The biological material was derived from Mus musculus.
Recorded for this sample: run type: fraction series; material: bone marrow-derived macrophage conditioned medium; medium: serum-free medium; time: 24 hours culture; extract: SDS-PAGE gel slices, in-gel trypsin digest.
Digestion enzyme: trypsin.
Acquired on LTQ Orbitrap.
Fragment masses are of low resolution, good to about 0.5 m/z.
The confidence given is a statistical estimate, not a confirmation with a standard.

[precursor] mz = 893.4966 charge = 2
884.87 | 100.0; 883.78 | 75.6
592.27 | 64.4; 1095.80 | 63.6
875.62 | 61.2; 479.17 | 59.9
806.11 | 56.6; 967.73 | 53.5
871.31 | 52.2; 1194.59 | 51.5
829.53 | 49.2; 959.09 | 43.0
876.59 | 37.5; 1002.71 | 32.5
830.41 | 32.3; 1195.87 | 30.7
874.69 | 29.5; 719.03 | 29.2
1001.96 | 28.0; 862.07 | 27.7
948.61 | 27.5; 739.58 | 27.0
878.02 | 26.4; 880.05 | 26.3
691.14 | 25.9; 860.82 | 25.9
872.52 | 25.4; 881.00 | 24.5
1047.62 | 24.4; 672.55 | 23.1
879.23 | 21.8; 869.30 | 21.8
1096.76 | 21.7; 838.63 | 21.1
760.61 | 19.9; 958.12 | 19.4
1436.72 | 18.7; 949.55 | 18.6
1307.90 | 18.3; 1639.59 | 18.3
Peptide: [Carbamidomethyl]-YEEIVKEVSTYIKK
Confidence: moderate
Other possibilities: none close
Annotation:
  479.17 b3
  592.27 b4
  691.14 b5 or b11-H2O^2+
  719.03 y12^2+
  739.58 y6
  838.63 y7
  884.87 precursor-H2O^2+
  948.61 b7
  949.55 b7 isotope
  967.73 y8
  1047.62 b8
  1095.80 y9
  1096.76 y9 isotope
  1194.59 y10
  1307.90 y11
  1436.72 y12